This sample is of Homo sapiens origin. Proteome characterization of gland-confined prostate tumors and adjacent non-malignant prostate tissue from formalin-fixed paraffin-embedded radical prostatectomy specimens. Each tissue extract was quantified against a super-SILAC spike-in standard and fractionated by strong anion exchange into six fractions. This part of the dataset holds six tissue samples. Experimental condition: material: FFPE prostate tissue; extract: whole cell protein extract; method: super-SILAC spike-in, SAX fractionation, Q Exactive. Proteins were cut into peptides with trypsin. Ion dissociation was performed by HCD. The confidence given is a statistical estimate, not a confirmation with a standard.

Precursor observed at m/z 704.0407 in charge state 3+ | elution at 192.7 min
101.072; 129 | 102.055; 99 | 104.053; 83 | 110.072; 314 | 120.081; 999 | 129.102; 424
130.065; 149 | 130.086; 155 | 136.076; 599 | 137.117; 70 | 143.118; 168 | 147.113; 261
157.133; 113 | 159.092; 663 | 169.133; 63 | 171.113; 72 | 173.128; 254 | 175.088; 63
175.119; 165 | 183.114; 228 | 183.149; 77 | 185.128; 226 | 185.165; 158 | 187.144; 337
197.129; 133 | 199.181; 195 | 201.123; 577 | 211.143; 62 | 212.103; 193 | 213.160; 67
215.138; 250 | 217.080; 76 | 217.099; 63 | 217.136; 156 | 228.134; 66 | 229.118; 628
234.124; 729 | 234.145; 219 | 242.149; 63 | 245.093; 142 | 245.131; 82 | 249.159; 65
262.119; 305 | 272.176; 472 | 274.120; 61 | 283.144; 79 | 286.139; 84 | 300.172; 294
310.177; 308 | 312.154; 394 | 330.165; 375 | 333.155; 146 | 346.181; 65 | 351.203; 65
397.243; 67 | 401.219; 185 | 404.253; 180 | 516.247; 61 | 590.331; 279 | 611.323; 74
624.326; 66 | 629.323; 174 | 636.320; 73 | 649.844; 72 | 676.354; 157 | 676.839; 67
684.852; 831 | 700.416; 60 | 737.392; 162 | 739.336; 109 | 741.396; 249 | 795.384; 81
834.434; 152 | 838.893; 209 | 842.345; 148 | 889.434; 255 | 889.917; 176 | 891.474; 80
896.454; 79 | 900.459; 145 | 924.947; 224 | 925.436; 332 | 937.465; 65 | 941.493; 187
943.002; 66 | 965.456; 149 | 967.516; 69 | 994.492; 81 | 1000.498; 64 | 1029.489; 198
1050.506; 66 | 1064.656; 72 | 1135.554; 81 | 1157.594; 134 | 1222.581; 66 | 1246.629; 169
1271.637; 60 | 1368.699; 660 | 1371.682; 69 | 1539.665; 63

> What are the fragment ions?
147.113 is y(1) +K, 234.145 is y(2) +S, 404.253 is y(4) +GL, 590.331 is y(5) +W, 737.392 is y(6) +F, 900.459 is y(7) +Y, 1029.489 is y(8) +E, 1157.594 is y(9) +K, 1271.637 is y(10) +N, 636.320 is y(10)++, 1368.699 is y(11) +P, 684.852 is y(11)++, 741.396 is y(12)++ +I, 834.434 is y(13)++ +W, 941.493 is y(15)++ +TL, 229.118 is b(2) +LD, 330.165 is b(3) +T, 629.323 is b(5) +LW, 129.102 is y(1)-H2O, 130.086 is y(1)-NH3, 312.154 is b(3)-H2O, 611.323 is b(5)-H2O, 201.123 is a(2), 143.118 is internal GL-CO, 171.113 is internal GL, 183.149 is internal IP-CO, 187.144 is internal TL-CO, 197.129 is internal TL-H2O, 211.143 is internal IP, 212.103 is internal PN, 215.138 is internal TL, 217.080 is internal DT, 272.176 is internal LW-CO, 300.172 is internal LW, 401.219 is internal TLW, 516.247 is internal DTLW, 102.055 is imm(E), 120.081 is imm(F), 136.076 is imm(Y), 159.092 is imm(W)

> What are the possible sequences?
1. LDTLWIPNKEYFWGLSK, confident

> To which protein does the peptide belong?
Platelet-activating factor acetylhydrolase (PLA2G7, Q13093), residues 93 to 109.

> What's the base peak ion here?
Peak m/z 120.081 -> imm(F): the immonium ion of phenylalanine.

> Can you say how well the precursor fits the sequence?
The mass error is +3.2 ppm, as the calculated m/z is 704.0384.

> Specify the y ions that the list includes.
y1, y2, y4, y5, y6, y7, y8, y9, y10, y11, y12, y13 and y15.